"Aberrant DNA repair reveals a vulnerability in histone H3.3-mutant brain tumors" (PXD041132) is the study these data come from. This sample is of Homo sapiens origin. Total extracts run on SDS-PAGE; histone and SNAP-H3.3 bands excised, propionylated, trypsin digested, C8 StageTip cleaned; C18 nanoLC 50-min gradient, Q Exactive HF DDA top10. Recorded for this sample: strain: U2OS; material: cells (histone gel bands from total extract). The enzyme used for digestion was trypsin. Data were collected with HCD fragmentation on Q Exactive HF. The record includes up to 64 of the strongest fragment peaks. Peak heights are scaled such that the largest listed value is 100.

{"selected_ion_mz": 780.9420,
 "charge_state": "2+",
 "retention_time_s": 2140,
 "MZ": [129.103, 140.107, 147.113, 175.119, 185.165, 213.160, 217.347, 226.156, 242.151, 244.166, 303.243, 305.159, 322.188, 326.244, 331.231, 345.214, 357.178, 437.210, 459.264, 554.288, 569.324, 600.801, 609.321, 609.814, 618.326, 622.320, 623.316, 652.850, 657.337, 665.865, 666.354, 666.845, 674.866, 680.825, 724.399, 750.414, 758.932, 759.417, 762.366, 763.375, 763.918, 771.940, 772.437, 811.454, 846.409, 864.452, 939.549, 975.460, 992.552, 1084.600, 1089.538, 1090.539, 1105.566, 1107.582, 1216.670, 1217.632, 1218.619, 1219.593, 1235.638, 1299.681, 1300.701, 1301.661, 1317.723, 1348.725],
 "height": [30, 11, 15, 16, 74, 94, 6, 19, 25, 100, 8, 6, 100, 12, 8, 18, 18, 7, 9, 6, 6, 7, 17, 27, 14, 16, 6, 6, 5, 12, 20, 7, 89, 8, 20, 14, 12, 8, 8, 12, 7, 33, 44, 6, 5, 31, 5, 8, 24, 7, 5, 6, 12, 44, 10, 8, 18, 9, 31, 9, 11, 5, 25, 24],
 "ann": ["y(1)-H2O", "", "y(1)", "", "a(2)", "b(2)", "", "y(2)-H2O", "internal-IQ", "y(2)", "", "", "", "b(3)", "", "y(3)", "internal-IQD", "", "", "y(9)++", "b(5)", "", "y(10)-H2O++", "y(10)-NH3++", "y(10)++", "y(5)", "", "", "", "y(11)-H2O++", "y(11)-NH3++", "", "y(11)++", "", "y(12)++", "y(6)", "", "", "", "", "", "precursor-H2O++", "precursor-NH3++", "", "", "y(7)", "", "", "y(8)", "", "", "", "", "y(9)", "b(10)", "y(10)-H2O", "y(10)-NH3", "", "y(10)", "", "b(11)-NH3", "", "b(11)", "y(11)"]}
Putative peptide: LVIQDKNKYNTPK (0.99)
PTMs: none | Molecular formula: C70H117N19O21 | Monoisotopic mass: 1559.8671 Da | Mass error: +1.5 ppm | Share of listed intensity explained: 74% | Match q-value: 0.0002 | Protein's organism: Homo sapiens | Order taken from the database: Y9-N10